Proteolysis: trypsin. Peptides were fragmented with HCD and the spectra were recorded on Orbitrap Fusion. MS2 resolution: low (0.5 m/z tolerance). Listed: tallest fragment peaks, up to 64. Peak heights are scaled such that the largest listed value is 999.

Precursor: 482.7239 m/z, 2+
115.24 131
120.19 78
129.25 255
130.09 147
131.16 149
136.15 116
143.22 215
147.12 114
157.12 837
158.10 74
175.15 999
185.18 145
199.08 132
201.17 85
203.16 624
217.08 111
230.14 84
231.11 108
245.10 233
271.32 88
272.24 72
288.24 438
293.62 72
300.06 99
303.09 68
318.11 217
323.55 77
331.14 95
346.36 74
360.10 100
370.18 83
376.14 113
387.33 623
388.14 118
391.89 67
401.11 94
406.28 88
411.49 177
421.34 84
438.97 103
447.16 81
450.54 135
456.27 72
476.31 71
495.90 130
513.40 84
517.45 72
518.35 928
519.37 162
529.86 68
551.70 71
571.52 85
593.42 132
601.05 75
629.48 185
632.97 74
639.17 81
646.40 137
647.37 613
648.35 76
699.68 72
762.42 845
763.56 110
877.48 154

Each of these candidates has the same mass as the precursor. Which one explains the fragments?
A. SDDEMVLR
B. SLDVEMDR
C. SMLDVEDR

A.

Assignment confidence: 0.99
Peaks accounted for: 157.12 is y1-H2O, 175.15 is y1 or a2, 185.18 is b2-H2O, 203.16 is b2, 288.24 is y2, 300.06 is b3-H2O, 318.11 is b3, 387.33 is y3, 388.14 is y3 isotope, 447.16 is b4, 518.35 is y4, 519.37 is y4 isotope, 647.37 is y5, 648.35 is y5 isotope, 762.42 is y6, 763.56 is y6 isotope, 877.48 is y7